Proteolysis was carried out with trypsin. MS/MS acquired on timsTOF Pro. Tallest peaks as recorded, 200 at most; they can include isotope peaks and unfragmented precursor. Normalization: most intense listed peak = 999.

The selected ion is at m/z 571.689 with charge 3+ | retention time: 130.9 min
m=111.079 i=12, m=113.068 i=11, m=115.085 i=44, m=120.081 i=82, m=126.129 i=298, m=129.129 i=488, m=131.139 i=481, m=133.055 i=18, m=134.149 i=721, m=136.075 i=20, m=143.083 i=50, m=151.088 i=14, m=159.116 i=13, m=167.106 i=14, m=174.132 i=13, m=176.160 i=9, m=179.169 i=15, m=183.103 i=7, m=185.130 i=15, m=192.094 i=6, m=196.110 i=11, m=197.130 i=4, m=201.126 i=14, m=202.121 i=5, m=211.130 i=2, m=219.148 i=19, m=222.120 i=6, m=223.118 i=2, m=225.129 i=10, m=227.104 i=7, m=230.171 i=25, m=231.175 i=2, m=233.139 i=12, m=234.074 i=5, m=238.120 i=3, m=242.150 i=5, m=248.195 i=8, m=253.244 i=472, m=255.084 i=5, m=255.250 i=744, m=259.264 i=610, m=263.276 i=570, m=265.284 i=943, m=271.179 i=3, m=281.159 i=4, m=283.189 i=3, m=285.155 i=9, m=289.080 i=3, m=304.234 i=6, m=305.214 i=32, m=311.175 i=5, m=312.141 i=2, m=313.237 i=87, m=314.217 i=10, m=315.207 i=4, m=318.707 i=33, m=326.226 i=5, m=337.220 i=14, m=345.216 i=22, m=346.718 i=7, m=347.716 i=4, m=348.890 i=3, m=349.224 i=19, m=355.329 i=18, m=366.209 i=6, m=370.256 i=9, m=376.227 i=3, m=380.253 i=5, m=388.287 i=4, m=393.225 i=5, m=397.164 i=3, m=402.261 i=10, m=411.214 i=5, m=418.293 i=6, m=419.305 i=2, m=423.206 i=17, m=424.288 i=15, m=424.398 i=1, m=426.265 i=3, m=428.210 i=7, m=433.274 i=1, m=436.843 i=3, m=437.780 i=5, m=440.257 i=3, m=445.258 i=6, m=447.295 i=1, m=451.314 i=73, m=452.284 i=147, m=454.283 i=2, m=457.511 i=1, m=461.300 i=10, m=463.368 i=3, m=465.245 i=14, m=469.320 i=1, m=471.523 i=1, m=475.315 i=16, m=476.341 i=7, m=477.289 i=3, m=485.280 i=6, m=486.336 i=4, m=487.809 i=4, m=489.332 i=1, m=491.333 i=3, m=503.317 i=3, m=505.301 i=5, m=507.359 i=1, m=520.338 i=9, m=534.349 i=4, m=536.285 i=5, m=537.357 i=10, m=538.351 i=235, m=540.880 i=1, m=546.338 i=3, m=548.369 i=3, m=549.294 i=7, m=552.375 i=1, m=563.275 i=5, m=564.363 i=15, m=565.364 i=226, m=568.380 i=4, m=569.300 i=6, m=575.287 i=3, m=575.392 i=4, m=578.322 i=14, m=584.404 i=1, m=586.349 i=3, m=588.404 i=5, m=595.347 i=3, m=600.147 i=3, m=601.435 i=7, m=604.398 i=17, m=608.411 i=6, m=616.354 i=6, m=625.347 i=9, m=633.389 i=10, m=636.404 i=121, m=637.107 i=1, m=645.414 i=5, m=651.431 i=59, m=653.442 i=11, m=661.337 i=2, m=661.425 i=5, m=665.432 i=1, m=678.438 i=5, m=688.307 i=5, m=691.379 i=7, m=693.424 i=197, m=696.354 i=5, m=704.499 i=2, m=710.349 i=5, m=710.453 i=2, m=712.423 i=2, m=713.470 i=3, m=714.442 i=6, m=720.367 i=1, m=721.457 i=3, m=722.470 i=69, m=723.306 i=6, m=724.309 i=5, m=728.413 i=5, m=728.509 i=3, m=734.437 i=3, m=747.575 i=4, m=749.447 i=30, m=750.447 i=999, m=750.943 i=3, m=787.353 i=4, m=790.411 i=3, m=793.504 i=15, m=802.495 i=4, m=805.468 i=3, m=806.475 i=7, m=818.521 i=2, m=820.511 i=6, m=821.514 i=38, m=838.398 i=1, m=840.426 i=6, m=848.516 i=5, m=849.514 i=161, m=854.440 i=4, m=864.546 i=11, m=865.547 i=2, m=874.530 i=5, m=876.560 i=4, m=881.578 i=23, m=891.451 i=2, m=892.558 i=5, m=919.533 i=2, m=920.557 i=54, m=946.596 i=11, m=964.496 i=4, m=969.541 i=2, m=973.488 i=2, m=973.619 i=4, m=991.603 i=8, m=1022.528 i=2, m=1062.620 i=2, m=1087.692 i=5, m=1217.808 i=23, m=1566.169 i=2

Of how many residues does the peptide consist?
Peptide length = 12 residues.

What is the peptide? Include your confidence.
  [+304.2071]-FLAGGVAAAISK[+304.2071] 99%

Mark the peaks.
mz,ion
120.081,immonium F
126.129,reporter ion
129.129,reporter ion
131.139,reporter ion
134.149,reporter ion
242.150,internal LAG
285.155,internal AGGV
305.214,whole tag
326.226,y3^2+
424.288,a1
451.314,y1
452.284,b1
520.338,y2-H2O
538.351,y2
565.364,b2
608.411,a3
636.404,b3
651.431,y3
665.432,a4
693.424,b4
722.470,y4
750.447,b5
793.504,y5
821.514,a6
849.514,b6
864.546,y6
865.547,y6 isotope
892.558,a7
920.557,b7
946.596,y7-NH3
991.603,b8
1062.620,b9

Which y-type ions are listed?
y1, y2, y3, y4, y5 and y6.

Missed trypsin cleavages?
There are none.

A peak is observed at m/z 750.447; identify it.
m/z 750.447 corresponds to b5, i.e. the first 5 residues (FLAGG), charge 1+.